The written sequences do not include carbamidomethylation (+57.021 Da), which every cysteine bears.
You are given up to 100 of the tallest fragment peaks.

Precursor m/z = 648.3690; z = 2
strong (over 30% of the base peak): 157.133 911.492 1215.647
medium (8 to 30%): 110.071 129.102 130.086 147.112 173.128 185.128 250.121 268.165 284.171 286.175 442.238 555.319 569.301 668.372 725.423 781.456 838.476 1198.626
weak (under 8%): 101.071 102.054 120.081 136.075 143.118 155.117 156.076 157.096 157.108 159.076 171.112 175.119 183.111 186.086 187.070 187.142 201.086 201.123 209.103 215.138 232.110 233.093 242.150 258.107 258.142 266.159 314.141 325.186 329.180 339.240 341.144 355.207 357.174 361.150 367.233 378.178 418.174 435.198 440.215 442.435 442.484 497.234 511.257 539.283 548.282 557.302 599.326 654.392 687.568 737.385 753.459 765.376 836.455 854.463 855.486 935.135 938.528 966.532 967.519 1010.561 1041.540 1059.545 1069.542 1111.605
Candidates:
#1 AITVGEAVLSAHK (99%)
Monoisotopic mass: 1294.7245 Da
Error: -0.8 ppm
Neutral mass: 1294.723 Da
Stretches of unproven order: A1-I2
Peaks accounted for:
157.13 a2
911.49 y9
185.13 b2
268.17 b3-18
129.10 y1-18
284.17 y2
110.07 H immonium
286.18 b3
147.11 y1
555.32 y5
442.24 y4
130.09 y1-17
725.42 y7
1111.61 y11
266.16 y2-18
355.21 y3
258.11 internal GEA
654.39 y6
1010.56 y10
258.14 internal TVG
854.46 y8
836.46 y8-18
367.23 b4-18
357.17 internal VGEA
102.05 E immonium

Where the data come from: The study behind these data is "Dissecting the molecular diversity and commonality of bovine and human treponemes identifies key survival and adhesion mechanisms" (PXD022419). Conditions of this sample: material: cell pellet. For digestion, trypsin was used. The spectra were recorded on Q Exactive.